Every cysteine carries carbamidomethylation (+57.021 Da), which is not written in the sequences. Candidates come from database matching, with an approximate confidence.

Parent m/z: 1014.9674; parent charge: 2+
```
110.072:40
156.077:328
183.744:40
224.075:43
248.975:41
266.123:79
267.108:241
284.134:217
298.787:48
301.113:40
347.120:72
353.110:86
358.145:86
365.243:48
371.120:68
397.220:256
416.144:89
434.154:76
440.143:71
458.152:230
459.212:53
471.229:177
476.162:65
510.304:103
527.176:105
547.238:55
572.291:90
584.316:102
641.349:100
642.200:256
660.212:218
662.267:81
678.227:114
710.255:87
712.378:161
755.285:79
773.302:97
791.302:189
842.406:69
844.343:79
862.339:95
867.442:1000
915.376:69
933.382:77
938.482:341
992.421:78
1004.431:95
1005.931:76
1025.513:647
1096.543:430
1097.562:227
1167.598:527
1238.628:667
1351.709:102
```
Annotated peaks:
y1 +H: 156.077
y2 +Q: 284.134
y3 +I: 397.220
y4 +L: 510.304
y5 +M: 641.349
y7 +PE: 867.442
y8 +A: 938.482
y9 +S: 1025.513
y10 +A: 1096.543
y11 +A: 1167.598
y12 +A: 1238.628
y13 +I: 1351.709
b5: 476.162
b7 +SD: 678.227
b8 +I: 791.302
b9 +A: 862.339
b10 +A: 933.382
b11 +A: 1004.431
y2-H2O: 266.123
y2-NH3: 267.108
b4-H2O: 371.120
b5-H2O: 458.152
b7-H2O: 660.212
b8-H2O: 773.302
b9-H2O: 844.343
b10-H2O: 915.376
internal-DSGS: 347.120
internal-PEM: 358.145
internal-PEML: 471.229
internal-PEMLI: 584.316
H immonium: 110.072
Best candidate: EDSGSSDIAAASAPEMLIQH
Confidence: high
Alternative assignments: none
Mods: none
Molecular formula: C83H133N23O34S
Monoisotopic mass: 2027.9106 Da
Backbone bonds with an ion: 13 of 19
Protein: Protein FAM216A (FAM216A, Q8WUB2)
Location: 177-196
Observed mass: 2027.920 Da
Order not shown by the fragments: E1-S5, S6-D7, P14-E15

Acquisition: The sample was prepared from Homo sapiens. How were the ions fragmented? By HCD.